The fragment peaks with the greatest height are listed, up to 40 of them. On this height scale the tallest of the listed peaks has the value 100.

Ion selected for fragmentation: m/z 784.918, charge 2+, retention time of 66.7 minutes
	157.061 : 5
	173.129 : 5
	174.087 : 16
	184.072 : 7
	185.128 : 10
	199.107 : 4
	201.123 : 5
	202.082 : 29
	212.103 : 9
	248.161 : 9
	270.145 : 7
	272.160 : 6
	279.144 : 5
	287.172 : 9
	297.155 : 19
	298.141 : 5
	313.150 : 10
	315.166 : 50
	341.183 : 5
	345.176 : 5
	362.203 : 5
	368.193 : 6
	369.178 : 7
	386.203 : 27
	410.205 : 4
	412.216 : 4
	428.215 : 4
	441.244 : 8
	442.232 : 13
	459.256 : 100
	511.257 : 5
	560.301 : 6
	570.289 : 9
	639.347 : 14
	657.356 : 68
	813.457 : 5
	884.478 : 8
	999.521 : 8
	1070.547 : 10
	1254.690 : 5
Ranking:
1. NSLALADAGVPTPNTK, probability 99%
Bonds covered: 11 of 15
Precursor neutral mass: 1567.821 Da
Residues whose order the peaks leave open: N1-S2, A8-V10, T15-K16
Fragment matches:
m/z 173.129: int(SL-CO)
m/z 174.087: a2
m/z 184.072: b2-H2O
m/z 185.128: int(LA)
m/z 199.107: int(PT)
m/z 201.123: int(SL)
m/z 202.082: b2
m/z 212.103: int(PN)
m/z 248.161: y2
m/z 272.160: int(SLA)
m/z 287.172: a3
m/z 297.155: b3-H2O
m/z 298.141: b3-NH3
m/z 313.150: int(TPN)
m/z 315.166: b3
m/z 345.176: y3-NH3
m/z 362.203: y3
m/z 368.193: b4-H2O
m/z 369.178: b4-NH3
m/z 386.203: b4
m/z 410.205: int(PTPN)
m/z 441.244: y4-H2O
m/z 442.232: y4-NH3
m/z 459.256: y4
m/z 560.301: y5
m/z 639.347: y6-H2O
m/z 657.356: y6
m/z 884.478: y9
m/z 999.521: y10
m/z 1070.547: y11

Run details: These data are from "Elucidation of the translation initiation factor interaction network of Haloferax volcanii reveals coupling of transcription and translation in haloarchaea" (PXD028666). The sample was sourced from Haloferax volcanii. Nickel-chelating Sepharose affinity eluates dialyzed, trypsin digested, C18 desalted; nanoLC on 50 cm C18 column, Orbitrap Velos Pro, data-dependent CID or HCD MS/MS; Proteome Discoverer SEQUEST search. Recorded for this sample: material: cytoplasmic extract, nickel affinity eluate; extract: His6-tag co-affinity isolation, tryptic digest. Digestion: trypsin. Mass spectrometer LTQ Orbitrap Velos, fragmentation HCD.